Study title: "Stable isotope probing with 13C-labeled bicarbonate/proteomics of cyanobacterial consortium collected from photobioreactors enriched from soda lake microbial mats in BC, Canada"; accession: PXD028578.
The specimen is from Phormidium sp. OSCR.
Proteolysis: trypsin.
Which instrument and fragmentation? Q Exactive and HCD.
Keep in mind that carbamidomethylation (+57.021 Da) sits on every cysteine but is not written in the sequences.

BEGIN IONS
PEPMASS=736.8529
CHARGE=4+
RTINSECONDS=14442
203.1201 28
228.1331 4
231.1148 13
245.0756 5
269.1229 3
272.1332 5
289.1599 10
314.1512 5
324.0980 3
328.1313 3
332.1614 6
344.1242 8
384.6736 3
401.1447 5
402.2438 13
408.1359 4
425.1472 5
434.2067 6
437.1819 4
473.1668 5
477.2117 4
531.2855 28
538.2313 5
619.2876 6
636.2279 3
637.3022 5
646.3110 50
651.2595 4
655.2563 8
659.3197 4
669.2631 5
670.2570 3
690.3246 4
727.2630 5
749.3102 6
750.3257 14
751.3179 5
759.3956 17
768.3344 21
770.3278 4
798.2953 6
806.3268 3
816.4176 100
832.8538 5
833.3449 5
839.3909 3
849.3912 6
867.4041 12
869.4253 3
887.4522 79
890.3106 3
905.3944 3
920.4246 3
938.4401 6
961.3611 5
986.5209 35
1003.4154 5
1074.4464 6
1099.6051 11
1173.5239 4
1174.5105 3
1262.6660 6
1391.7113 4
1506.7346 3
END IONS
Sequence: MVTYCLVAGGTGPMDEYLVAGIDEINR
Certainty: firm, 99%
Modified residues: only the fixed ones | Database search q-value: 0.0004 | Neutral mass: 2943.382 Da | Order not fixed by the main ion series: M1-V2, Y4-C5, G9-M14, N26-R27
Annotated peaks:
| m/z | ion |
|---|---|
| 289.16 | y2 |
| 402.24 | y3 |
| 531.29 | y4 |
| 646.31 | y5 |
| 759.40 | y6 |
| 816.42 | y7 |
| 887.45 | y8 |
| 986.52 | y9 |
| 1099.61 | y10 |
| 1262.67 | y11 |
| 1391.71 | y12 |
| 1506.73 | y13 |
| 231.11 | b2 |
| 332.16 | b3 |
| 655.26 | b5 |
| 768.33 | b6 |
| 867.40 | b7 |
| 938.44 | b8 |
| 272.13 | y2-NH3 |
| 314.15 | b3-H2O |
| 477.21 | b4-H2O |
| 750.33 | b6-H2O |
| 849.39 | b7-H2O |
| 920.42 | b8-H2O |
| 203.12 | a2 |
| 228.13 | internal IN |
| 245.08 | internal DE |
| 324.10 | internal YC |
| 344.12 | internal PMD |
| 401.14 | internal GPMD |
| 408.14 | internal DEY |
| 425.15 | internal TYC |
| 437.18 | internal YCL |
| 473.17 | internal PMDE |
| 538.23 | internal TYCL |
| 636.23 | internal PMDEY |
| 749.31 | internal PMDEYL |